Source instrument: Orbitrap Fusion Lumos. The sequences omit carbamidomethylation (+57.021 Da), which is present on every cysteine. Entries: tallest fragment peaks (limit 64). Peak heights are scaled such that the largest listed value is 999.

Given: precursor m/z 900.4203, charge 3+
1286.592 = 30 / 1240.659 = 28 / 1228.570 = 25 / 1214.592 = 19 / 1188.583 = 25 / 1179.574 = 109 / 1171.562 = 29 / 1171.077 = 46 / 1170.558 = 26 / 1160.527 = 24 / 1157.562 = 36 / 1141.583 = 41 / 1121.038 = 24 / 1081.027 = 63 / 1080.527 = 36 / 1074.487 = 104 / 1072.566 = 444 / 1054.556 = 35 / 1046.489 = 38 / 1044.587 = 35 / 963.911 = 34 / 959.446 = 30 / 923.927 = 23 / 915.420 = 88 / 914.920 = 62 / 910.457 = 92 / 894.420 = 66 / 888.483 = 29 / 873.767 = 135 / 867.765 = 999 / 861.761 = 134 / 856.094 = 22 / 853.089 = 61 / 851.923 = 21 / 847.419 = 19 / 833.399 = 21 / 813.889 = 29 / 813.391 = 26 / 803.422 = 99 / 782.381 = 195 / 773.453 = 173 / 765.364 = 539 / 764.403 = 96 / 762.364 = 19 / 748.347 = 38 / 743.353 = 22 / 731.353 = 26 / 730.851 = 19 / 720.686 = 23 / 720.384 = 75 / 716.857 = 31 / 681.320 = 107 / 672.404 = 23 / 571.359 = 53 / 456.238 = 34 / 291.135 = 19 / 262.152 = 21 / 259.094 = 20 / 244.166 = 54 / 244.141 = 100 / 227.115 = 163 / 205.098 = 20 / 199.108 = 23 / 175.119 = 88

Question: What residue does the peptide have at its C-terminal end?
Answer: That is arginine (R).

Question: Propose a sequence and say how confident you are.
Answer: SRPTPQDYEMRVS[Phospho]PSDTTPLVSR
Probability correct: 99%

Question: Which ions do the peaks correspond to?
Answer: y1 = 175.119; int. PT = 199.108; b2-NH3 = 227.115; b2 = 244.141; y2 = 262.152; y5 = 571.359; y6 = 672.404; b11^2+ = 681.320; b12^2+ = 730.851; b12^2+ 13C = 731.353; y14-H3PO4^2+ = 764.403; y7 = 773.453; b7 = 782.381; y14^2+ = 813.391; b14-H3PO4^2+ = 813.889; precursor-H3PO4^3+ = 867.765; y8 = 888.483; precursor-H2O^3+ = 894.420; y16-H3PO4^2+ = 910.457; b16-H3PO4^2+ = 914.920; b16-H3PO4^2+ 13C = 915.420; y16^2+ = 959.446; b16^2+ = 963.911; a9 = 1046.489; y10-H2O = 1054.556; y10 = 1072.566; b9 = 1074.487; y19-H3PO4^2+ = 1080.527; y19-H3PO4^2+ 13C = 1081.027; b20-H3PO4^2+ = 1121.038; y11-H3PO4 = 1141.583; y21-H3PO4^2+ = 1179.574; y21^2+ = 1228.570; y12-H3PO4 = 1240.659

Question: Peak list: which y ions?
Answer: y1, y2, y5, y6, y7, y8, y10, y14, y16 and y21.

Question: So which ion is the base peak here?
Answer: At m/z 867.765 the ion is precursor-H3PO4^3+, which denotes the whole peptide after loss of phosphoric acid.

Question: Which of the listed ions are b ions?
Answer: b2, b7, b9, b11, b12 and b16.